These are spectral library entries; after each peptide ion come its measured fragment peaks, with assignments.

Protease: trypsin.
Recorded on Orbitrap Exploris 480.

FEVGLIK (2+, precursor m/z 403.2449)
[120.081, 100] (immonium F)
[129.102, 7] (y1-H2O)
[130.086, 6] (y1-NH3)
[143.118, 2] (int(GL-CO))
[147.113, 13] (y1)
[157.097, 1] (int(VG))
[171.113, 1] (int(GL))
[175.119, 1]
[186.091, 5]
[199.180, 1]
[201.123, 1]
[211.108, 1]
[225.160, 2]
[231.113, 1]
[242.187, 2] (y2-H2O)
[244.167, 2]
[249.124, 37] (a2)
[260.197, 17] (y2)
[268.129, 1] (int(EVG-H2O))
[270.182, 18] (int(VGL))
[277.119, 18] (b2)
[284.197, 2] (int(GLI))
[286.140, 5] (int(EVG))
[331.197, 1]
[353.219, 5]
[355.270, 6] (y3-H2O)
[371.229, 4]
[373.281, 3] (y3)
[381.213, 3]
[383.266, 3] (int(VGLI))
[386.239, 1]
[399.224, 7] (int(EVGL))
[430.302, 20] (y4)
[484.313, 1]
[512.307, 1]
[518.296, 1]
[529.370, 52] (y5)
[621.337, 1]
[640.402, 10] (y6-H2O)
[658.413, 34] (y6)
Match probability: 99%

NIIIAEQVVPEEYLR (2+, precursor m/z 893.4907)
[110.071, 4]
[120.081, 10]
[129.102, 6]
[136.076, 9] (immonium Y)
[147.113, 5]
[173.129, 3]
[175.119, 9] (y1)
[183.113, 4]
[185.165, 3]
[186.124, 4]
[197.129, 3] (int(VP))
[199.181, 6] (int(II-CO))
[200.139, 39] (a2)
[201.087, 3] (int(AE))
[201.124, 4]
[214.119, 4]
[215.140, 3]
[227.176, 7] (int(II))
[228.135, 51] (b2)
[229.119, 3]
[233.165, 4]
[240.099, 3]
[243.135, 3]
[253.156, 3]
[261.159, 3]
[299.172, 3]
[317.176, 3]
[329.146, 4] (int(AEQ))
[341.219, 46] (b3)
[357.176, 3] (int(EQV))
[369.250, 5]
[389.218, 3]
[412.256, 4]
[428.214, 5] (int(AEQV))
[451.267, 6] (y3)
[454.302, 11] (b4)
[525.338, 8] (b5)
[541.299, 7]
[580.309, 6] (y4)
[632.294, 3] (int(PEEYL))
[654.384, 5] (b6)
[749.365, 6]
[787.379, 4]
[789.377, 11] (y6-NH3)
[806.404, 95] (y6)
[862.345, 3]
[881.508, 5] (b8)
[905.472, 59] (y7)
[1004.543, 38] (y8)
[1013.474, 3]
[1074.565, 3]
[1103.489, 7]
[1115.574, 9] (y9-NH3)
[1132.605, 39] (y9)
[1202.543, 3]
[1243.638, 6] (y10-H2O)
[1245.587, 6]
[1261.643, 53] (y10)
[1284.592, 3]
[1315.658, 3] (y11-NH3)
[1332.679, 100] (y11)
[1363.694, 4]
[1445.766, 65] (y12)
[1558.860, 8] (y13)
Match probability: 99%

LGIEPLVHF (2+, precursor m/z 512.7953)
[110.071, 19] (immonium H)
[120.081, 6] (immonium F)
[136.076, 2]
[138.066, 2]
[143.118, 13] (a2)
[155.118, 1]
[156.077, 3]
[166.086, 2] (y1)
[171.113, 19] (b2)
[183.150, 2] (int(PL-CO))
[200.139, 5]
[209.092, 1]
[209.140, 2] (int(VH-CO))
[211.144, 8] (int(PL))
[215.139, 10] (int(IE-CO))
[220.108, 2]
[237.135, 9] (int(VH))
[239.176, 3]
[243.134, 10] (int(IE))
[257.140, 1]
[284.197, 10] (b3)
[285.135, 9] (y2-H2O)
[294.182, 3]
[300.156, 7] (int(GIE))
[303.145, 81] (y2)
[310.212, 6] (int(PLV))
[340.187, 2] (int(IEP))
[350.217, 2] (int(LVH))
[378.214, 5]
[385.244, 3] (a4)
[393.250, 4]
[402.214, 19] (y3)
[413.237, 3] (b4)
[419.276, 7]
[421.244, 2]
[437.214, 2]
[439.254, 1] (int(EPLV))
[447.271, 16] (int(PLVH))
[453.187, 3]
[465.281, 4]
[510.293, 2] (b5)
[515.296, 7] (y4)
[530.308, 3]
[548.261, 2]
[548.315, 1]
[550.301, 3]
[558.302, 7]
[566.273, 3]
[576.314, 5]
[581.367, 1]
[594.340, 5]
[609.362, 7]
[612.350, 100] (y5)
[647.329, 2]
[665.340, 6]
[718.426, 3]
[723.381, 39] (y6-H2O)
[741.392, 11] (y6)
[746.420, 8]
[764.432, 2]
[778.425, 1]
[854.481, 5] (y7)
[893.487, 4] (y8-H2O)
[911.498, 39] (y8)
Match probability: 99%

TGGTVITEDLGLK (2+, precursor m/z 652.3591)
[110.071, 3]
[120.081, 6]
[129.102, 8] (y1-H2O)
[130.086, 2] (y1-NH3)
[136.076, 2]
[147.113, 6] (y1)
[159.076, 15] (b2)
[173.128, 5] (int(TV-CO))
[175.119, 2]
[185.128, 2]
[185.165, 3]
[198.087, 4] (b3-H2O)
[201.123, 5] (int(TV))
[207.113, 2]
[215.139, 3] (int(IT))
[216.098, 14] (b3)
[240.135, 5]
[244.166, 3]
[260.197, 2] (y2)
[261.155, 7]
[269.161, 3]
[271.141, 5]
[281.125, 2]
[289.151, 3] (a4)
[297.156, 3]
[299.135, 26] (b4-H2O)
[315.166, 2] (int(GGTV))
[317.146, 15] (b4)
[317.218, 11] (y3)
[346.124, 3] (int(TED))
[353.182, 3]
[370.208, 8]
[371.189, 3]
[380.193, 5]
[388.219, 5] (a5)
[398.203, 18] (b5-H2O)
[416.214, 7] (b5)
[430.302, 17] (y4)
[459.208, 4] (int(ITED))
[467.198, 2]
[498.219, 3]
[511.289, 3] (b6-H2O)
[516.230, 4]
[545.232, 2]
[545.331, 10] (y5)
[601.321, 3]
[611.303, 4]
[629.314, 6]
[674.372, 13] (y6)
[742.398, 2]
[757.408, 2] (y7-H2O)
[771.400, 3]
[775.419, 71] (y7)
[779.416, 7]
[870.493, 4] (y8-H2O)
[888.503, 100] (y8)
[987.572, 38] (y9)
[1088.620, 7] (y10)
[1127.631, 5] (y11-H2O)
[1145.641, 10] (y11)
[1178.601, 6]
[1202.664, 5] (y12)
[1267.688, 3]
[1285.702, 3]
Match probability: 99%

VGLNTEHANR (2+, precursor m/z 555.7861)
[110.071, 21] (immonium H)
[120.081, 9]
[129.102, 32] (a2)
[130.086, 7]
[136.076, 8]
[143.118, 8] (int(GL-CO))
[147.113, 11]
[157.097, 9] (b2)
[171.113, 7] (int(GL))
[175.119, 15] (y1)
[216.098, 4] (int(NT))
[228.134, 4] (int(LN))
[240.135, 3]
[244.167, 3]
[249.134, 3]
[270.181, 3] (b3)
[285.156, 3] (int(GLN))
[289.162, 7] (y2)
[339.203, 6]
[360.199, 13] (y3)
[371.240, 4]
[402.757, 3]
[404.173, 3]
[412.194, 5] (y7-H2O++)
[423.198, 7]
[425.045, 4]
[480.229, 4] (y4-NH3)
[491.227, 3]
[497.258, 44] (y4)
[497.739, 10] (y9-NH3++)
[511.734, 3]
[547.275, 10] (parent-NH3++)
[577.311, 3]
[586.318, 5]
[593.410, 4]
[608.289, 3] (y5-H2O)
[621.409, 11]
[626.300, 35] (y5)
[669.368, 3]
[709.337, 7] (y6-H2O)
[727.347, 57] (y6)
[737.334, 5]
[781.306, 4]
[789.349, 6]
[823.378, 5] (y7-H2O)
[824.365, 29] (y7-NH3)
[832.505, 11]
[841.390, 100] (y7)
[846.474, 3]
[849.384, 5]
[852.358, 7]
[865.490, 3]
[866.395, 6]
[898.471, 4]
[937.449, 10] (y8-NH3)
[954.474, 29] (y8)
[965.440, 4]
[976.478, 6]
[983.545, 4]
[994.471, 9] (y9-NH3)
[998.456, 3]
[1011.495, 77] (y9)
[1022.466, 4]
[1110.662, 5]
Match probability: 99%